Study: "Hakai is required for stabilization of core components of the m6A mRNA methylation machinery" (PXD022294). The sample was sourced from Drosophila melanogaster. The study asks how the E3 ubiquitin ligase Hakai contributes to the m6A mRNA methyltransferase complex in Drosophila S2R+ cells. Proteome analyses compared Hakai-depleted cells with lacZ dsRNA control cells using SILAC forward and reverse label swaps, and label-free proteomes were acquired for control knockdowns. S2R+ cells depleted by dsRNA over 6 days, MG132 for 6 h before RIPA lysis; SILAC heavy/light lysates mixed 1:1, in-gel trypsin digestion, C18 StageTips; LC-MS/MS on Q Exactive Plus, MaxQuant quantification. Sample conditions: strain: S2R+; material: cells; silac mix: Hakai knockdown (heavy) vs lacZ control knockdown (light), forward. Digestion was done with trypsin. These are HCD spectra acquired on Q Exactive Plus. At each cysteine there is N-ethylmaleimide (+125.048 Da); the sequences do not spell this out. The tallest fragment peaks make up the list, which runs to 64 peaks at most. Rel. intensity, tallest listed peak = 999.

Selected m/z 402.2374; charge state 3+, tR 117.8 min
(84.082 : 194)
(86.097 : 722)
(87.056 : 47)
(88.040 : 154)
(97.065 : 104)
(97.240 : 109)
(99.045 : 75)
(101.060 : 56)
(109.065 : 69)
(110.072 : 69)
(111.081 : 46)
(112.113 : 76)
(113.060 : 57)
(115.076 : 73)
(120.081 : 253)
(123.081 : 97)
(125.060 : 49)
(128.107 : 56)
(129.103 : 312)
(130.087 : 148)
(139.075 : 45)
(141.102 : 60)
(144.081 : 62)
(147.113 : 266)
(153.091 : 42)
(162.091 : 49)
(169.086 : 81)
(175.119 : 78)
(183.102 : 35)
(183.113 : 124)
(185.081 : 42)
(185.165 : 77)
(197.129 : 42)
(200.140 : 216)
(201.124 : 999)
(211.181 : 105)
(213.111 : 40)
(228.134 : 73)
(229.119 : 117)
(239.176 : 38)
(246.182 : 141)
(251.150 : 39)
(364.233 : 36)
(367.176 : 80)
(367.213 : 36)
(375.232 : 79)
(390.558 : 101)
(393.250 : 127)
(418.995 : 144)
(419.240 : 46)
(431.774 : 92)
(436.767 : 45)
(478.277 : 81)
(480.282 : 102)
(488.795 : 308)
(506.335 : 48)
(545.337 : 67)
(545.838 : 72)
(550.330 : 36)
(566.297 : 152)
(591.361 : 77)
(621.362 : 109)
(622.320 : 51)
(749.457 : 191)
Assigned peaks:
y1 +K 147.113
y2 +V 246.182
y3 +F 393.250
y3(2+) 197.129
y4 +L 506.335
y5 +D 621.362
y6 +K 749.457
y6(2+) 375.232
y7(2+) +I 431.774
y8(2+) +N 488.795
y9(2+) +L 545.337
b2 +DL 229.119
y1-18 129.103
y1-17 130.087
y8-17(2+) 480.282
a1 88.040
a2 201.124
internal LN-28 200.140
internal LN 228.134
imm K-17 84.082
imm L/I 86.097
imm N 87.056
imm F 120.081
y9(2+) iso1 545.838
Candidate: DLNIKDLFVK - 99%
Formula: C56H93N13O16; Error: +3.4 ppm; Share of listed intensity explained: 64%; Cleavages seen: 9 of 9; From protein: Glucose-6-phosphate isomerase (Pgi, P52029); Residues: 27-36; Precursor neutral mass: 1203.690 Da; Order not shown by the fragments: none